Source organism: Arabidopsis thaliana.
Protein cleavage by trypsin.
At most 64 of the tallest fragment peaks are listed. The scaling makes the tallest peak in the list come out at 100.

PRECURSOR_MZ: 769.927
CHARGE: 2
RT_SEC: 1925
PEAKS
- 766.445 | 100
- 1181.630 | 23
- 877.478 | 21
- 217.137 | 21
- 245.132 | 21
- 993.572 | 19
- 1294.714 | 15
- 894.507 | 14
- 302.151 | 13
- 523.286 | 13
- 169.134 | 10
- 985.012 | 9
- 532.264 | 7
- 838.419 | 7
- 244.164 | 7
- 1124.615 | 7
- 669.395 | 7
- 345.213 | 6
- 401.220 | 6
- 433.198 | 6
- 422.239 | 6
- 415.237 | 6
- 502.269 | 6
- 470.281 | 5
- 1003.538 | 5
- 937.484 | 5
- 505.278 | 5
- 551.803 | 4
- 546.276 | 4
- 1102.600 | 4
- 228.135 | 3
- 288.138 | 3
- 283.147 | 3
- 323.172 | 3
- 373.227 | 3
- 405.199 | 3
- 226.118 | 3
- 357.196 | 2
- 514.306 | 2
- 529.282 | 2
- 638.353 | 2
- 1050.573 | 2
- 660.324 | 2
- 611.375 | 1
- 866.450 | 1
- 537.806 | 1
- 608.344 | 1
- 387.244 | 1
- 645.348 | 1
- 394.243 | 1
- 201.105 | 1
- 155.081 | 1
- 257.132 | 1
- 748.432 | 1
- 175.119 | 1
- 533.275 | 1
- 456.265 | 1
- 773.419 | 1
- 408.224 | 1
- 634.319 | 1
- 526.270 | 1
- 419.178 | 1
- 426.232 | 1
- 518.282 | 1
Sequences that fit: {"IMLGMVQPPQVTPK": "99%"}
Modified residues: none | Formula: C69H119N17O18S2 | Share of listed intensity explained: 74% | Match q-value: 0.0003 | Observed mass: 1537.839 Da | Cleavage: one end was not made by the enzyme | Residues whose order the peaks leave open: I1-M2, P9-V11, P13-K14
Fragment ions: 766.445 (y7), 1181.630 (y11), 877.478 (y8-NH3), 217.137 (a2), 245.132 (b2), 993.572 (y9), 1294.714 (y12), 894.507 (y8), 302.151 (int MLG), 523.286 (int PPQVT), 244.164 (y2), 1124.615 (y10), 669.395 (y6), 345.213 (y3), 401.220 (int LGMV), 422.239 (int VQPP), 415.237 (b4), 546.276 (b5), 228.135 (int VQ), 288.138 (int GMV), 323.172 (int QPP), 226.118 (int QP), 387.244 (a4), 645.348 (b6), 748.432 (y7-H2O), 426.232 (int PQVT), 518.282 (a5)